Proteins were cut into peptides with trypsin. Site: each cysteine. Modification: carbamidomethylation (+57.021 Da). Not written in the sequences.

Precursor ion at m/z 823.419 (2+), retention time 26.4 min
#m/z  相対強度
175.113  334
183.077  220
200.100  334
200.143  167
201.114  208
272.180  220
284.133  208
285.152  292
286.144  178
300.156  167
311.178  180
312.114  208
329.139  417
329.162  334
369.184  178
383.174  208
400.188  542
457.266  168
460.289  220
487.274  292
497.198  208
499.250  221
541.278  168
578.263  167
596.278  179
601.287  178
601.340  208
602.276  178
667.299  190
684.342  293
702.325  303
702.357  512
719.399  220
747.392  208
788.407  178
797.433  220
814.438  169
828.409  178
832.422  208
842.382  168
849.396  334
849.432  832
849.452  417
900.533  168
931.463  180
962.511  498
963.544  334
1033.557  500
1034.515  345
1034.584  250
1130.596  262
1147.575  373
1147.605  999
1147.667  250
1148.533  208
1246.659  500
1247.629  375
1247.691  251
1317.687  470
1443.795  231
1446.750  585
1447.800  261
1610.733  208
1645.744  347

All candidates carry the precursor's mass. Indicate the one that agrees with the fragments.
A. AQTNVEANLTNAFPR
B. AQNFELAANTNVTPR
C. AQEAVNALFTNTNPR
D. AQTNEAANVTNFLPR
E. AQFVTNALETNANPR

C, that is, AQEAVNALFTNTNPR.

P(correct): 99%
Peak labels:
b2-NH3: 183.077
b2: 200.100
int. EAV: 300.156
b3-NH3: 312.114
b3: 329.139
y3-NH3: 369.184
b4: 400.188
y4: 487.274
b5: 499.250
b6-NH3: 596.278
b7-NH3: 667.299
b7: 684.342
y6: 702.357
b8: 797.433
y7: 849.432
y8: 962.511
y9: 1033.557
y10: 1147.575
y11: 1246.659
y12: 1317.687
y13: 1446.750